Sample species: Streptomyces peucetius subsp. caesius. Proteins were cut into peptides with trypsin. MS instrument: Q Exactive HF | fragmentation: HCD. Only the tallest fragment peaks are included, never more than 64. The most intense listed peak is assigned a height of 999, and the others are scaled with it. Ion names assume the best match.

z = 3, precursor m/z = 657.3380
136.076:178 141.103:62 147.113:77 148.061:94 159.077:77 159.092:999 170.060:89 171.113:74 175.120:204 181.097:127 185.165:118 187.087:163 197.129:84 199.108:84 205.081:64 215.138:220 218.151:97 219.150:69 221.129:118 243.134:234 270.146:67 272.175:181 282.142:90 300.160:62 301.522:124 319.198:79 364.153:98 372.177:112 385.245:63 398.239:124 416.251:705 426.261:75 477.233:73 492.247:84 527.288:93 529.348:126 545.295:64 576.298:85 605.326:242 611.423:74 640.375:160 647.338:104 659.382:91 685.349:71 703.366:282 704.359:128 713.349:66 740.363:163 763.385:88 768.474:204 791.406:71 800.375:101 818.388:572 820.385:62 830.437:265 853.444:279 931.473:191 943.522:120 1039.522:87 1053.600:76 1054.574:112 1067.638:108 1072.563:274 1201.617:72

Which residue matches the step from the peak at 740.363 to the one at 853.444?
Gap: 113.081 | Match: leucine or isoleucine (L/I) | Residue mass: 113.084

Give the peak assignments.
- y(1) +K, 147.11
- y(2) +A, 218.15
- y(3) +T, 319.20
- y(4) +P, 416.25
- y(5) +E, 545.30
- y(7) +GT, 703.37
- y(8) +D, 818.39
- y(9) +I, 931.47
- b(6), 740.36
- b(7) +I, 853.44
- b(8) +W, 1039.52
- b(12)++, 713.35
- y(4)-H2O, 398.24
- y(5)-H2O, 527.29
- y(7)-H2O, 685.35
- y(8)-H2O, 800.38
- b(12)-H2O++, 704.36
- a(2), 221.13
- internal GT, 159.08
- internal PT-CO, 171.11
- internal PT-H2O, 181.10
- internal PT, 199.11
- internal PTA, 270.15
- internal AEY, 364.15
- internal AEYI, 477.23
- internal KAEY, 492.25
- Imm-Y, 136.08
- Imm-W, 159.09

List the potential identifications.
TFKAEYIWIDGTEPTAK
Chance of being right: 0.99

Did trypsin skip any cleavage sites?
Total missed: 1 (after K3).

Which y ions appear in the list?
y1, y2, y3, y4, y5, y7, y8 and y9.

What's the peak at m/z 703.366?
m/z 703.366 represents y(7), namely the last 7 residues (GTEPTAK), charge 1+.

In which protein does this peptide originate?
Glutamine synthetase (OGH68_09730, A0ABY6I683), residues 2 to 18.